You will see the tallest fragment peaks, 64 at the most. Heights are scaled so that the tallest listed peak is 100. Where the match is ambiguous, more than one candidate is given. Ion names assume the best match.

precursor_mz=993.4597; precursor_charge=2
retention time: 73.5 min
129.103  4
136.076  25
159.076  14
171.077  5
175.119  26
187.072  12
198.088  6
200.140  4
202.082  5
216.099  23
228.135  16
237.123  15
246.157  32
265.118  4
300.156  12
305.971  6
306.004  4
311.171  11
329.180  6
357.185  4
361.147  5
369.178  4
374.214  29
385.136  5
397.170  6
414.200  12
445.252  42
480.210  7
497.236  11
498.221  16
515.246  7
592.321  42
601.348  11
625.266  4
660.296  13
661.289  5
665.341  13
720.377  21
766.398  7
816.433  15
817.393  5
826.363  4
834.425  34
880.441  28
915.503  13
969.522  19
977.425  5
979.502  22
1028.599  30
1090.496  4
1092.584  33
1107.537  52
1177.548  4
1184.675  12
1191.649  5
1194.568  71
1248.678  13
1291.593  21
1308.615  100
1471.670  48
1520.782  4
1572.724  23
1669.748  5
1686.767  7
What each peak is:
175.12,y1
246.16,y2
374.21,y3
445.25,y4
592.32,y5
720.38,y6
834.43,y7
1107.54,y9
1194.57,y10
1308.62,y11
1471.67,y12
1572.72,y13
1686.77,y14
187.07,b2
300.16,b3
414.20,b4
515.25,b5
357.19,y3-NH3
817.39,y7-NH3
977.43,y8-NH3
1177.55,y10-NH3
1291.59,y11-NH3
1669.75,y14-NH3
397.17,b4-NH3
497.24,b5-H2O
498.22,b5-NH3
660.30,b6-H2O
661.29,b6-NH3
159.08,a2
198.09,internal NT-H2O
200.14,internal IN-CO
202.08,internal NS
216.10,internal NT
228.14,internal IN
237.12,internal TY-CO
265.12,internal TY
311.17,internal INT-H2O
329.18,internal INT
136.08,imm(Y)
Possible identities:
1) N(deam)AINTYNSLC(cam)NQFAQAR (95%)
Modified residues: deamidation on N1 and carbamidomethylation on C10
Formula: C83H128N26O29S
Precursor mass error: -0.6 ppm
Intensity explained: 74%
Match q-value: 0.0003
Source protein: Spore coat peptide assembly protein CotJB 2 (cotJB2, Q181Y6)
Measured neutral mass: 1984.905 Da
Order taken from the database: N1-A2, L9-C10

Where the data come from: Species of origin: Clostridioides difficile 630. The peptides result from digestion with trypsin. How were the spectra acquired? On Q Exactive HF, using HCD.